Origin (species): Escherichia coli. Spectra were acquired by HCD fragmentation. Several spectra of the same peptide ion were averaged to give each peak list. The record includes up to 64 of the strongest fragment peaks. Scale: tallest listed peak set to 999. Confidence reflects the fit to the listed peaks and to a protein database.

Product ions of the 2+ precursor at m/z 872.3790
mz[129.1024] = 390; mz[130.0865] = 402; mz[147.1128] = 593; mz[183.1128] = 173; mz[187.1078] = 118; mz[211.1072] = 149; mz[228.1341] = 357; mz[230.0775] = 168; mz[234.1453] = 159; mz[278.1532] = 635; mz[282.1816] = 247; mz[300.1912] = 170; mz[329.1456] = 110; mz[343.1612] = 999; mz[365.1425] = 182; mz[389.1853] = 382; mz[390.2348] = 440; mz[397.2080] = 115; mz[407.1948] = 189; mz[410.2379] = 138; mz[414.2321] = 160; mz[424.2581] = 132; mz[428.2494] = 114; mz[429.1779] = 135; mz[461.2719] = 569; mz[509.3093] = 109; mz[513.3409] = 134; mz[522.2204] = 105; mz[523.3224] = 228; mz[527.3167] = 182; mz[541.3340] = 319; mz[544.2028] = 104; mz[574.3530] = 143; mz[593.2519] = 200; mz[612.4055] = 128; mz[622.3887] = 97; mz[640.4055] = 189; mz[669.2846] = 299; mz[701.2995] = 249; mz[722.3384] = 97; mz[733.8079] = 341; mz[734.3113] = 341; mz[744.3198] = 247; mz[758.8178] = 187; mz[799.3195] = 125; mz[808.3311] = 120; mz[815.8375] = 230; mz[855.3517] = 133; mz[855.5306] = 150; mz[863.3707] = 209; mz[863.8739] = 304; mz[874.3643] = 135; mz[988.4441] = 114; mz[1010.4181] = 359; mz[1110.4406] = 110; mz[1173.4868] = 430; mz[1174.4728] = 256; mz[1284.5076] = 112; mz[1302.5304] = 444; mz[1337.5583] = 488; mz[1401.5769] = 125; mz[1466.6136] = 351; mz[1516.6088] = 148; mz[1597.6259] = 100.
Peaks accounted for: 147.1128 is y1 +K; 278.1532 is y2 +M; 407.1948 is y3 +E; 522.2204 is y4 +D; 722.3384 is y6 +SI; 1010.4181 is y8 +HE(+21.98); 1173.4868 is y9 +Y; 1302.5304 is y10 +E; 1401.5769 is y11 +V; 701.2995 is y11^2; 1516.6088 is y12 +D; 758.8178 is y12^2; 815.8375 is y13^2 +N; 228.1341 is b2 +LN; 343.1612 is b3 +D; 1337.5583 is b11; 669.2846 is b11^2; 1466.6136 is b12 +E; 733.8079 is b12^2; 1597.6259 is b13 +M; 799.3195 is b13^2; 129.1024 is y1-H2O; 130.0865 is y1-NH3; 389.1853 is y3-H2O; 855.3517 is y7-H2O; 1284.5076 is y10-H2O; 211.1072 is b2-NH3; 863.3707 is precursor-H2O^2; 863.8739 is precursor-NH3^2; 230.0775 is ND internal; 329.1456 is NDV internal; 734.3113 is b12^2+i; 1174.4728 is y9+i
Best hit: LNDVEYHESIDEMK + a sodium ion in place of a proton (+21.982 Da) (site open), 99%
From protein: Bacterioferritin (bfr, P0ABD3)
Taxon: Escherichia coli